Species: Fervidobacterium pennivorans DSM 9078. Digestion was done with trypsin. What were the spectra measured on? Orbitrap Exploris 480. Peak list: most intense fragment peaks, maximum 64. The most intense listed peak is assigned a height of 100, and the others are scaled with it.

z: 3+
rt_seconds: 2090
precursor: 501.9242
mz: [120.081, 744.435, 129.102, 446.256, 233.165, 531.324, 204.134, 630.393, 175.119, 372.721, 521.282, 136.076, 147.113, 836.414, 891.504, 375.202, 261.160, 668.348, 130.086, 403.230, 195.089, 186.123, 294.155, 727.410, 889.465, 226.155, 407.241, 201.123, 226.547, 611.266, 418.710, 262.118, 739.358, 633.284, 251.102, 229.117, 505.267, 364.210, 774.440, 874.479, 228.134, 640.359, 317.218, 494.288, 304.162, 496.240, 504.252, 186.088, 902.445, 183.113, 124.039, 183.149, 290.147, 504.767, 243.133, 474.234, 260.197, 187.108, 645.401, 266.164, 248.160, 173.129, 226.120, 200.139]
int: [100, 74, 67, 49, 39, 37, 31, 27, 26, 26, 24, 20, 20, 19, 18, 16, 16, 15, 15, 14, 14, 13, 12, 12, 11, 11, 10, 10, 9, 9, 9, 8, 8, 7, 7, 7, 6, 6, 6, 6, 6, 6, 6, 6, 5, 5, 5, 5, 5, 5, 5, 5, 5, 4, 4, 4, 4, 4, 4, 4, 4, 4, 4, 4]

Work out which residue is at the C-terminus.
Lysine, symbol K.

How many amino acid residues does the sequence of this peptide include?
It contains 13 residues.

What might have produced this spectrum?
HGVINFPKDYEGK
Confidence in the match: secure
Also possible: none in contention

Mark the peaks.
immonium F 120.08
y1-H2O 129.10
y1-NH3 130.09
immonium Y 136.08
y1 147.11
y2-H2O 186.12
y2-NH3 187.11
b2 195.09
y2 204.13
a3 266.16
b3 294.16
int. INF 375.20
b4 407.24
y7++ 418.71
y4 496.24
b5-NH3 504.25
b9++ 504.77
b5 521.28
y5 611.27
int. PKDYE 633.28
a6 640.36
b6 668.35
y6 739.36
y7 836.41

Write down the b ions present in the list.
b2, b3, b4, b5, b6 and b9.

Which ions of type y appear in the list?
y1, y2, y4, y5, y6 and y7.

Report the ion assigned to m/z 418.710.
Assignment for m/z 418.710: y7++, i.e. the last 7 residues (PKDYEGK), charge 2+.